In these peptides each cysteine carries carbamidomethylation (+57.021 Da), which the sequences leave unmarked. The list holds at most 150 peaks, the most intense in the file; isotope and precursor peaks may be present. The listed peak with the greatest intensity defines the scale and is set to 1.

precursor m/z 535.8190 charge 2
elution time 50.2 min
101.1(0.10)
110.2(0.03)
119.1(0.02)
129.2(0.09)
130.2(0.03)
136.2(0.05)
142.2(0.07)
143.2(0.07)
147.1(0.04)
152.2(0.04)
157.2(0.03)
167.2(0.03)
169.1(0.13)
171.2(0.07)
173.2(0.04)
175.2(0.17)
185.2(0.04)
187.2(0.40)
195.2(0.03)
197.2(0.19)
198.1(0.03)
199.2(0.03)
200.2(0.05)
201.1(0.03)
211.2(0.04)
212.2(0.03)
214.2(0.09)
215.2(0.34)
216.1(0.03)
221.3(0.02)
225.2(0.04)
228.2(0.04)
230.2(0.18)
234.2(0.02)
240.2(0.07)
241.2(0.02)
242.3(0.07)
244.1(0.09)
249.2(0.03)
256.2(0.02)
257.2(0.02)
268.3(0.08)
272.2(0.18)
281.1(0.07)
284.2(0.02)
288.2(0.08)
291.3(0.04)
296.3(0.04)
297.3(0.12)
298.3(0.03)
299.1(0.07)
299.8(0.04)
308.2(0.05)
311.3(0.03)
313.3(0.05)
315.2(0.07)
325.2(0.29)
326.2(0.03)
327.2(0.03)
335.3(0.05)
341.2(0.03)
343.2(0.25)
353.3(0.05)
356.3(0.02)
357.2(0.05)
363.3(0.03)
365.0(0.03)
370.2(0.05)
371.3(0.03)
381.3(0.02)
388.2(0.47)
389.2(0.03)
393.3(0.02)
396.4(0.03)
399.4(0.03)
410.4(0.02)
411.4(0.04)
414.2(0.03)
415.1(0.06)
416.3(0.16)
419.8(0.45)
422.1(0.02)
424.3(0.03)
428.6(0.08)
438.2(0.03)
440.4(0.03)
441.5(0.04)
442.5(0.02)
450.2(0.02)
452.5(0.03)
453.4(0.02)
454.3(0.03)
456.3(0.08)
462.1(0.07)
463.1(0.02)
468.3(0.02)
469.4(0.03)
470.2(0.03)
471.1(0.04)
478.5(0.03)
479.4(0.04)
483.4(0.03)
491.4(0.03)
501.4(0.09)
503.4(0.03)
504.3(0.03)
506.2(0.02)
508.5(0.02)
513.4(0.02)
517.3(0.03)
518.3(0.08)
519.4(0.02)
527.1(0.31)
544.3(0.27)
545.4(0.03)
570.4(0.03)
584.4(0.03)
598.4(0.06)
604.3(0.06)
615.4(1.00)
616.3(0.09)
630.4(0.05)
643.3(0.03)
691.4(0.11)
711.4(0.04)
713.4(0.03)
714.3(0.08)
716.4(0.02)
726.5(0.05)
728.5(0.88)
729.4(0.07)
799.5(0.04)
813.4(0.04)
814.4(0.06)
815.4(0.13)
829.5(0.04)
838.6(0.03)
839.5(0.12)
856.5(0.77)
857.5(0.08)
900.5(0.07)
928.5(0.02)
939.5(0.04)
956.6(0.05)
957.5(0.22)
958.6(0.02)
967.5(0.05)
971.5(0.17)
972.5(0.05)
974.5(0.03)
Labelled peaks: 175.2 = y1, 288.2 = y2, 416.3 = y3, 544.3 = y4, 615.4 = y5, 728.5 = y6, 856.5 = y7, 957.5 = y8, 215.2 = b2, 343.2 = b3, 456.3 = b4, 157.2 = y1-H2O, 839.5 = y7-NH3, 939.5 = y8-H2O, 197.2 = b2-H2O, 325.2 = b3-H2O, 438.2 = b4-H2O, 187.2 = a2, 315.2 = a3, 527.1 = precursor-H2O(2+), 545.4 = y4 13C, 616.3 = y5 13C, 729.4 = y6 13C, 857.5 = y7 13C, 958.6 = y8 13C
Matches:
1. LTQLAQQLR (prob. 99%)
Monoisotopic mass: 1069.6244 Da
Mass error: -0.9 ppm
Explained intensity: 47%
Cleavages seen: 8 of 8
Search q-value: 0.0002
Order not fixed by the main ion series: none

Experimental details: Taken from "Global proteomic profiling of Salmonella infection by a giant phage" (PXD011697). Digestion was done with trypsin. Instrument used: Orbitrap Fusion Lumos. The fragment scans are low resolution (about ±0.5 m/z).